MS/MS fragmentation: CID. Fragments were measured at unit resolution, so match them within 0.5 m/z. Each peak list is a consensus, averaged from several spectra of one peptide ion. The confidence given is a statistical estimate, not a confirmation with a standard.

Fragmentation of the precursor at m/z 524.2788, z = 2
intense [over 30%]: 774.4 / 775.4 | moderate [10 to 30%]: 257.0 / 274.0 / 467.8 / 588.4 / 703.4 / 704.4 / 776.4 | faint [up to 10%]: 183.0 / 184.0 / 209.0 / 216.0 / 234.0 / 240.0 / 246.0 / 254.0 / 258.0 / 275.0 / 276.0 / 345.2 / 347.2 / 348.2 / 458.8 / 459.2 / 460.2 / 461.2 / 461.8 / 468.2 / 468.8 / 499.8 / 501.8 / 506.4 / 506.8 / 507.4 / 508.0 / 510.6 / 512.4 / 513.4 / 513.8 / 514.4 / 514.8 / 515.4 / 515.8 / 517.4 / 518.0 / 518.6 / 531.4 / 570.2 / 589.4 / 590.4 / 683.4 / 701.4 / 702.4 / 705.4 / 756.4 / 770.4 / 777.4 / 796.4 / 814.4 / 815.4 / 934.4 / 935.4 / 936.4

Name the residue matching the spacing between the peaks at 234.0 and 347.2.
The residue mass of leucine or isoleucine (L/I) is 113.1, which matches the gap of 113.2.

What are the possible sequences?
IC[+57.0215]ADGALLSK (prob. 99%)

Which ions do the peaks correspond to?
mz,ion
234.0,y2
257.0,b2-NH3 or y5-H2O²⁺
274.0,b2
345.2,b3
347.2,y3
467.8,y9²⁺
513.4,y5-H2O
514.4,y5-NH3
531.4,y5
588.4,y6
589.4,y6 M+1
683.4,b7-H2O
701.4,b7
702.4,b7 M+1
703.4,y7
704.4,y7 M+1
756.4,y8-H2O
774.4,y8
775.4,y8 M+1
796.4,b8-H2O
814.4,b8
815.4,b8 M+1
934.4,y9
935.4,y9 M+1

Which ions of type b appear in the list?
b2, b3, b7 and b8.